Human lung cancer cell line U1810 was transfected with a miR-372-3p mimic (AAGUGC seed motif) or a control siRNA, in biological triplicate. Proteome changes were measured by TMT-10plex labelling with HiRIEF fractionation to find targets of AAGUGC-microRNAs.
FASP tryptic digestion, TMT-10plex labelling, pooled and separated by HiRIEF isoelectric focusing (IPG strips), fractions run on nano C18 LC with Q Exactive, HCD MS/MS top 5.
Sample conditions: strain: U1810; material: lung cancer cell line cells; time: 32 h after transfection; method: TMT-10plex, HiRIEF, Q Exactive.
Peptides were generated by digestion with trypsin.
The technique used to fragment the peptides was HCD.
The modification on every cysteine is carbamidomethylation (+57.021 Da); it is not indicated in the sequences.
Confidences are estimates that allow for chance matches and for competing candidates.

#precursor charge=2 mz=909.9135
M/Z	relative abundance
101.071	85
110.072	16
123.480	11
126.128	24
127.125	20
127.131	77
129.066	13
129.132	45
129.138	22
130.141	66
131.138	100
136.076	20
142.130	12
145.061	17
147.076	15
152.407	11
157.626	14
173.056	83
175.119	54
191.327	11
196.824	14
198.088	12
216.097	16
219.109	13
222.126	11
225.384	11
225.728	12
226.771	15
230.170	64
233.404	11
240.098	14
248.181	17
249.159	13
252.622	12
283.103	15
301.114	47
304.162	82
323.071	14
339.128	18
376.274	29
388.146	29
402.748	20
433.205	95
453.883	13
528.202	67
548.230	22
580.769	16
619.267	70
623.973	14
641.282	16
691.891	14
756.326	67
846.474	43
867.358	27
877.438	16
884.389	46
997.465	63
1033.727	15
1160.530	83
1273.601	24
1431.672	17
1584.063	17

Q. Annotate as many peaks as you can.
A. 101.07 is Imm-Q; 110.07 is Imm-H; 136.08 is Imm-Y; 145.06 is a1; 173.06 is b1; 175.12 is y1; 198.09 is int(QS-H2O); 216.10 is int(QS); 283.10 is b2-H2O; 301.11 is b2; 304.16 is y2; 388.15 is b3; 433.21 is y3; 528.20 is b5-H2O; 548.23 is y4; 580.77 is y9++; 619.27 is y5; 641.28 is b6-H2O; 756.33 is y6; 867.36 is y7-NH3; 884.39 is y7; 997.47 is y8; 1160.53 is y9; 1273.60 is y10; 1431.67 is y12

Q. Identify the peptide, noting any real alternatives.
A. (carb)-EQSGTIYLQHADEER
Conf.: firm, 99%
Runners-up: n/a